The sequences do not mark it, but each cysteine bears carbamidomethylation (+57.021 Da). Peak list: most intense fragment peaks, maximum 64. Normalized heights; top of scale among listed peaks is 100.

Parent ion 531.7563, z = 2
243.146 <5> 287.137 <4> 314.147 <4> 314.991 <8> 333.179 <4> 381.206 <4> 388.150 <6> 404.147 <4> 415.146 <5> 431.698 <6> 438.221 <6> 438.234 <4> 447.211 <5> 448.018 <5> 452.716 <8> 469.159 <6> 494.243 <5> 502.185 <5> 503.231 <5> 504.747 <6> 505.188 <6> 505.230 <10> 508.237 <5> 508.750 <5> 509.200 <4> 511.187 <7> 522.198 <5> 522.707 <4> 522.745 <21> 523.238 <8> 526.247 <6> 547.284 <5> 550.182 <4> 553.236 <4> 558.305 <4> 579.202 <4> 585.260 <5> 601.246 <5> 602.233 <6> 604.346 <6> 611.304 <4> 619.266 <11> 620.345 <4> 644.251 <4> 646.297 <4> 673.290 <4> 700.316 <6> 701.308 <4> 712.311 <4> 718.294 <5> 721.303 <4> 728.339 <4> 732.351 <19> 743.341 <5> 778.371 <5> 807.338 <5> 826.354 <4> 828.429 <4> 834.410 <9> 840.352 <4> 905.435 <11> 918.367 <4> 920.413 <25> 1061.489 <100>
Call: GTATINDNEK, probability 90%
Theoretical neutral mass: 1061.4989 Da; Mass error: -0.8 ppm; Order not fixed by the main ion series: G1-T2, A3-T4, D7-K10
Peak identities:
243.146 <5>[n/a] 287.137 <4>[n/a] 314.147 <4>[n/a] 314.991 <8>[n/a] 333.179 <4>[n/a] 381.206 <4>[n/a] 388.150 <6>[n/a] 404.147 <4>[n/a] 415.146 <5>[n/a] 431.698 <6>[n/a] 438.221 <6>[n/a] 438.234 <4>[n/a] 447.211 <5>[n/a] 448.018 <5>[n/a] 452.716 <8>[y8(2+)] 469.159 <6>[n/a] 494.243 <5>[y9-18(2+)] 502.185 <5>[n/a] 503.231 <5>[n/a] 504.747 <6>[n/a] 505.188 <6>[n/a] 505.230 <10>[y4] 508.237 <5>[n/a] 508.750 <5>[n/a] 509.200 <4>[n/a] 511.187 <7>[n/a] 522.198 <5>[n/a] 522.707 <4>[n/a] 522.745 <21>[p-18(2+)] 523.238 <8>[p-17(2+)] 526.247 <6>[n/a] 547.284 <5>[n/a] 550.182 <4>[n/a] 553.236 <4>[n/a] 558.305 <4>[n/a] 579.202 <4>[n/a] 585.260 <5>[n/a] 601.246 <5>[y5-18] 602.233 <6>[y5-17] 604.346 <6>[n/a] 611.304 <4>[n/a] 619.266 <11>[y5] 620.345 <4>[n/a] 644.251 <4>[n/a] 646.297 <4>[n/a] 673.290 <4>[n/a] 700.316 <6>[n/a] 701.308 <4>[n/a] 712.311 <4>[n/a] 718.294 <5>[n/a] 721.303 <4>[n/a] 728.339 <4>[n/a] 732.351 <19>[y6] 743.341 <5>[n/a] 778.371 <5>[n/a] 807.338 <5>[n/a] 826.354 <4>[n/a] 828.429 <4>[n/a] 834.410 <9>[n/a] 840.352 <4>[n/a] 905.435 <11>[n/a] 918.367 <4>[n/a] 920.413 <25>[n/a] 1061.489 <100>[n/a]

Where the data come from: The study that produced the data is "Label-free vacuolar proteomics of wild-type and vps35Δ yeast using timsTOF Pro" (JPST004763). Species sampled: Saccharomyces cerevisiae. The proteins underwent trypsin digestion. Instrument | timsTOF Pro.